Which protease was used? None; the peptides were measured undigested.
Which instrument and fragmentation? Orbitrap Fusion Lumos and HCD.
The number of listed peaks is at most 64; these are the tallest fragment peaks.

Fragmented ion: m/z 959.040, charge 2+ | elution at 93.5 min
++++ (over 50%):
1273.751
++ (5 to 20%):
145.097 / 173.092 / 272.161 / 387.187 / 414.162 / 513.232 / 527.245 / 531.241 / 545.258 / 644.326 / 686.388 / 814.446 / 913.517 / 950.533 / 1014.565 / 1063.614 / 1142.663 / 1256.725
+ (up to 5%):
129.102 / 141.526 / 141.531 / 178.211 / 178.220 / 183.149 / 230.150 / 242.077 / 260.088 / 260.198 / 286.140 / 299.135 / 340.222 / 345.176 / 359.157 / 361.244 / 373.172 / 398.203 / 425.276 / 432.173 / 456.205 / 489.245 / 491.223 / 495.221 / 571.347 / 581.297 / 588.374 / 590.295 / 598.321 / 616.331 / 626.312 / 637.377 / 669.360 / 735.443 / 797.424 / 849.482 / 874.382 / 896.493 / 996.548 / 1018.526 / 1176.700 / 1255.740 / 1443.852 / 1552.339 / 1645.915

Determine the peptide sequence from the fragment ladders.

Since the precursor at m/z 959.040 has charge 2+, its neutral mass is 1916.065 Da.

Reading the y ions from the C-terminus, with water plus a proton (19.018) as the start:
y2 260.198: +241.180 = a gap consistent with K + L/I
y3 361.244: +101.046 = T
y5 588.374: +227.130 = a gap consistent with A + R, or L/I + N, or Q + V
y6 735.443: +147.069 = F
y7 849.482: +114.039 = N
y8 950.533: +101.051 = T
y9 1063.614: +113.081 = L/I
y10 1176.700: +113.086 = L/I
y11 1273.751: +97.051 = P
y13 1443.852: +170.101 = a gap consistent with A + V, or G + L/I
y15 1645.915: +202.063 = a gap consistent with A + M, or C + V, or D + S
Taking the last y ion from MH+ leaves 271.16 = residues left unassigned

Here is the b series, read from the N-terminus and starting from a proton (1.007):
b2 173.092: +172.085 = a gap consistent with A + T
b3 272.161: +99.069 = V
b4 387.187: +115.026 = D
b6 531.241: +144.054 = a gap consistent with G + S
b7 644.326: +113.085 = L/I

Joining the ladders at b 387.187 and y 1443.852: 87.04 = S
Joining the ladders at b 531.241 and y 1443.852: 57.01 = G

Partial sequence: [gap 172.085]VDSGLPLLTNF[gap 227.130]T[gap 241.180]. L stands for leucine or isoleucine, which have the same mass.

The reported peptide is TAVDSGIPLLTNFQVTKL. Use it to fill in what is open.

TA weighs 172.085, for the gap of 172.085.
QV weighs 227.127, for the gap of 227.130.
KL weighs 241.179, for the gap of 241.180.
Its calculated mass is 1916.062 Da, and the precursor gives 1916.065.

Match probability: 0.99
Fragment annotation: 1273.751 y11 | 173.092 b2 | 531.241 b6 | 513.232 b6-H2O | 1063.614 y9 | 387.187 b4 | 686.388 int PLLTNF | 644.326 b7 | 1256.725 y11-NH3 | 950.533 y8 | 272.161 b3 | 145.097 a2 | 626.312 b7-H2O | 616.331 a7 | 735.443 y6 | 373.172 int AVDS | 849.482 y7 | 1645.915 y15 | 1443.852 y13 | 361.244 y3 | 286.140 int AVD | 242.077 int DSG-H2O | 260.198 y2 | 1176.700 y10 | 1255.740 y11-H2O | 491.223 int TNFQ | 425.276 int PLLT | 588.374 y5 | 230.150 int TK | 571.347 y5-NH3 | 359.157 int VDSG | 456.205 b5-H2O | 260.088 int DSG | 637.377 y11 2+ | 489.245 int NFQV